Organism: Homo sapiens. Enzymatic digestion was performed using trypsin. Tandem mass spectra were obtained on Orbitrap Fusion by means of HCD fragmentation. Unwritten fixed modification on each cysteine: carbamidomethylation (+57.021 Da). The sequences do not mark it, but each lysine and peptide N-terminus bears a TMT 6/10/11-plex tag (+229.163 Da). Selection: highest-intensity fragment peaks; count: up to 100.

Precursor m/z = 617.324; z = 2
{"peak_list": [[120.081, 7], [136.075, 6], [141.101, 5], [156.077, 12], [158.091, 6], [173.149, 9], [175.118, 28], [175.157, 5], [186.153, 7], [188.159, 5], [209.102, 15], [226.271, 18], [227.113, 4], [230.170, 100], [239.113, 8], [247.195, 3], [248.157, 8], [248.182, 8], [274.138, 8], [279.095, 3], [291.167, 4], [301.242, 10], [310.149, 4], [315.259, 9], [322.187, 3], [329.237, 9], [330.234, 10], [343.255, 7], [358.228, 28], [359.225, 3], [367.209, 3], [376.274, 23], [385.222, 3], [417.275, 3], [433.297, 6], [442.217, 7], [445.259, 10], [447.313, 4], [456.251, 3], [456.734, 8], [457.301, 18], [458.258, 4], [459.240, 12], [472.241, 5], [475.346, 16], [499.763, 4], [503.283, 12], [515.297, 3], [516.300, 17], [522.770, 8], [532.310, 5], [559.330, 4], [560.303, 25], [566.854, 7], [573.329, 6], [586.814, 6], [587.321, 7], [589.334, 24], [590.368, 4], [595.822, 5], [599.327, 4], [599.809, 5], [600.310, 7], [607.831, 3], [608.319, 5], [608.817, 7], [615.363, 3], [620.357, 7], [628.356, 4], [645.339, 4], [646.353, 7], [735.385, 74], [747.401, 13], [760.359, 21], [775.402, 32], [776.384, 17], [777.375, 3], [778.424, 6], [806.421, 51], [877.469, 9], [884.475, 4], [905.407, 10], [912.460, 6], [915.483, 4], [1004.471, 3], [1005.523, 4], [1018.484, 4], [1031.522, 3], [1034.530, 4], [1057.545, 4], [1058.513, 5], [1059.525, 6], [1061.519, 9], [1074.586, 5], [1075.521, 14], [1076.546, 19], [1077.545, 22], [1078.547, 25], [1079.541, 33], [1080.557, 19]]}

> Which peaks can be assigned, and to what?
175.118 y(1)
322.187 y(2)
459.240 y(3)
905.407 y(7)
329.237 b(1)
559.330 b(3)
646.353 b(4)
775.402 b(5)
912.460 b(6)
456.734 b(6)^2
1059.525 b(7)
158.091 y(1)-NH3
442.217 y(3)-NH3
628.356 b(4)-H2O
301.242 a(1)
747.401 a(5)
608.319 precursor-H2O^2
120.081 immonium F
230.170 tag ion
608.817 precursor-H2O^2+i

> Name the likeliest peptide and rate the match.
- VETSEHFR: 99%

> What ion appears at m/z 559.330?
m/z 559.330 is due to b(3), that is, the first 3 residues (VET), charge 1+.